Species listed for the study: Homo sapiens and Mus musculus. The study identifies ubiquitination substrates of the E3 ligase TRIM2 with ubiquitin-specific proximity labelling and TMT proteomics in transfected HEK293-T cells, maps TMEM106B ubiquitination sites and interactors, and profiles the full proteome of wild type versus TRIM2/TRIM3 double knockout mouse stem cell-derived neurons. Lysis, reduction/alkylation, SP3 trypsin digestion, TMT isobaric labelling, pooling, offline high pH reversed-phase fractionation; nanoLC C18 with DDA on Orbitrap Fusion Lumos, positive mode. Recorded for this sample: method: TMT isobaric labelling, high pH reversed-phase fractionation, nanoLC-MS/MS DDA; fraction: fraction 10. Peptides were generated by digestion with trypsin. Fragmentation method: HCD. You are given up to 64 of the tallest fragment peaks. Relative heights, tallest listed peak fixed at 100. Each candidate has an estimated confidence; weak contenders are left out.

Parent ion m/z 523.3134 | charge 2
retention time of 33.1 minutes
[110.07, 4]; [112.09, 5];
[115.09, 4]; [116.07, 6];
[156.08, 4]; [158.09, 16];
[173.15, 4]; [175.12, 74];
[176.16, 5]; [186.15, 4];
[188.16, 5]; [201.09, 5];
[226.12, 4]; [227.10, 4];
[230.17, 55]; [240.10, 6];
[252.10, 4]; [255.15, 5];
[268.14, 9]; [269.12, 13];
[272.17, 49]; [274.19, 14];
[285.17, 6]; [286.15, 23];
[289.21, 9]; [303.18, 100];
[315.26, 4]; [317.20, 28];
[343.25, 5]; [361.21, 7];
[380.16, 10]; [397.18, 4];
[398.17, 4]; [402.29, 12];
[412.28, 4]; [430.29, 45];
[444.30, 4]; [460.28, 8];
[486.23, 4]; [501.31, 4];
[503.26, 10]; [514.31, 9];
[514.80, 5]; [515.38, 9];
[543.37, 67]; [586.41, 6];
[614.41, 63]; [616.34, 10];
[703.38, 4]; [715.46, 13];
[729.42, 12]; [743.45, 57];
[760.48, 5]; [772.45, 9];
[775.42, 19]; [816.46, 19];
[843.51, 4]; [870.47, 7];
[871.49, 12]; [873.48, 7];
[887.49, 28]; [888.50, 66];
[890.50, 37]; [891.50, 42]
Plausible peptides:
1) (+229.16)-SLLAEQR - 99%
Mods: a TMT 6/10/11-plex tag on the N-terminus
Elemental formula: C42[13C]4H81N12[15N]O14
Theoretical neutral mass: 1044.6130 Da
Precursor mass error: -0.8 ppm
Explained intensity: 59%
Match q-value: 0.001
Residues the ladder does not order: none
Identified fragments:
112.09: imm. R-NH3
158.09: y1-NH3
175.12: y1
201.09: internal AE
230.17: intact tag
285.17: y2-H2O
286.15: y2-NH3
289.21: a1
303.18: y2
317.20: b1
402.29: a2
412.28: b2-H2O
430.29: b2
486.23: y4-NH3
503.26: y4
514.31: precursor-H2O^2+
514.80: precursor-NH3^2+
515.38: a3
543.37: b3
586.41: a4
614.41: b4
616.34: y5
715.46: a5
729.42: y6
743.45: b5